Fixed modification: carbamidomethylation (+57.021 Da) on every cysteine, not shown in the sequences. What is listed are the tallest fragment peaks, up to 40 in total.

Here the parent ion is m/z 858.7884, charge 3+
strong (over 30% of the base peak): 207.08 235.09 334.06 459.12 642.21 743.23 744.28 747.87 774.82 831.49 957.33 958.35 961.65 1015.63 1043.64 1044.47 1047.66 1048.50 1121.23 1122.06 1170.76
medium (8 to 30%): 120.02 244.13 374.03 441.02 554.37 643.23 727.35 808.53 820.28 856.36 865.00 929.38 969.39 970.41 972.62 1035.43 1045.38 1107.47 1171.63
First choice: SFVFGDFLLHVQNIHFENGLLK (90%)
PTMs: none | Precursor mass error: +0.1 ppm | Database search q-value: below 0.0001 | Observed mass: 2573.343 Da | Order not fixed by the main ion series: S1-F2, G5-D6, F7-L8, H10-I14, F16-K22
Fragment matches: 235.09 = b(2) | 1121.23 = y(19) 2+ | 207.08 = a(2) | 1047.66 = y(18) 2+ | 774.82 = y(13) 2+ | 747.87 = y(19) 3+ | 334.06 = b(3) | 831.49 = y(14) 2+ | 1170.76 = y(20) 2+ | 961.65 = y(16) 2+ | 957.33 = y(8) | 120.02 = F immonium | 820.28 = y(7)

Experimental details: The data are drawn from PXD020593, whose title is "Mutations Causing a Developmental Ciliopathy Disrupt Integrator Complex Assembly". The study covers Drosophila melanogaster and Homo sapiens. Nuclear extracts, anti-FLAG agarose immunoprecipitation, S-Trap digestion with trypsin; nanoLC-MS/MS on C18 PepMap column, Orbitrap Fusion, positive mode top-speed DDA with ion-trap CID MS/MS, label free. Conditions of this sample: strain: S2. The sample was digested using trypsin. Note that the instrument was Orbitrap Fusion. Fragments were measured at unit resolution, so match them within 0.5 m/z.